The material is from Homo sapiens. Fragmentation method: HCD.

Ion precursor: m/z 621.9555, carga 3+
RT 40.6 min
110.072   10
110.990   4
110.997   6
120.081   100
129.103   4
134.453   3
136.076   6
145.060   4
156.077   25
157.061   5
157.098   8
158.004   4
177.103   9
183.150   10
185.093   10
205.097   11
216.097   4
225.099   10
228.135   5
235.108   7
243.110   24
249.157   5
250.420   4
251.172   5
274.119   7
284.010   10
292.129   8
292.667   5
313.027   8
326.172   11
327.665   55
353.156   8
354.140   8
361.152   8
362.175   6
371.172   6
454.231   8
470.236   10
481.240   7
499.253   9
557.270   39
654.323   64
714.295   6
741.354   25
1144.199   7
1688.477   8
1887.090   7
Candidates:
1) FGSSPLDQSGFSPSVQSH	firm, 99%
Modified residues: none; Formula: C81H118N22O29; Precursor error: +0.6 ppm; Explained intensity: 81%; Protein match: RNA-binding protein 7 (RBM7, Q9Y580); Location: 160-177; Precursor neutral mass: 1862.845 Da
Annotation: {"imm. H": 110.07, "imm. F": 120.08, "internal GS": 145.06, "y1+": 156.08, "internal SP-CO": 157.10, "a2+": 177.10, "internal SP": 185.09, "b2+": 205.10, "internal QS": 216.10, "y2-H2O+": 225.10, "internal VQ": 228.14, "internal FS": 235.11, "y2+": 243.11, "b3-H2O+": 274.12, "b3+": 292.13, "internal PLD": 326.17, "y6++": 327.67, "y3-H2O+": 353.16, "y3-NH3+": 354.14, "b4-H2O+": 361.15, "y7-H2O++": 362.18, "y3+": 371.17, "internal PLDQ": 454.23, "y4+": 470.24, "internal PSVQS": 499.25, "y5+": 557.27, "y6+": 654.32, "y7+": 741.35}